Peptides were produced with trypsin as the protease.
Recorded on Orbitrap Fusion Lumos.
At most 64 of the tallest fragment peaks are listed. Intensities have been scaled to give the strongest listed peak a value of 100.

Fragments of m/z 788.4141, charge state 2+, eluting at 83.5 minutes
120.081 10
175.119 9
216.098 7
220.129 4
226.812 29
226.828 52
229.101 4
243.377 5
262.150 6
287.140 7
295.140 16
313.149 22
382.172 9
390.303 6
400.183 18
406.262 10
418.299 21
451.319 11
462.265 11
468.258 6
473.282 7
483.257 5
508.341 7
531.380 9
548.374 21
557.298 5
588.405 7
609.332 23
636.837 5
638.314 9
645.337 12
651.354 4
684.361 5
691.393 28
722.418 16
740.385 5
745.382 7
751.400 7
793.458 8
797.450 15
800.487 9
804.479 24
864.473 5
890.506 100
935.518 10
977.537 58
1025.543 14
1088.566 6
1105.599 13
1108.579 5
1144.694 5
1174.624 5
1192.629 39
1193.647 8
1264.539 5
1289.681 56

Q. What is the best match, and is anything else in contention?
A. (ac)-MLPSQSPAIFTVSR
Est. probability: 99%
Other contenders: n/a

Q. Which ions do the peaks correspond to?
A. immonium F = 120.08, y1 = 175.12, SQ internal = 216.10, y2 = 262.15, b2 = 287.14, PSQ-H2O internal = 295.14, PSQ internal = 313.15, PSQS internal = 400.18, y4 = 462.27, y5 = 609.33, y12-NH3²⁺ = 636.84, y12²⁺ = 645.34, y6 = 722.42, y7 = 793.46, y8 = 890.51, y9 = 977.54, y10-NH3 = 1088.57, y10 = 1105.60, y11-H2O = 1174.62, y11 = 1192.63, y12 = 1289.68

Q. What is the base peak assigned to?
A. m/z 890.506 = y8; the last 8 residues (PAIFTVSR), charge 1+.

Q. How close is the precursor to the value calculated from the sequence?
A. Error in ppm: +0.6 (calculated m/z 788.4136).

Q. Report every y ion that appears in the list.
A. y1, y2, y4, y5, y6, y7, y8, y9, y10, y11 and y12.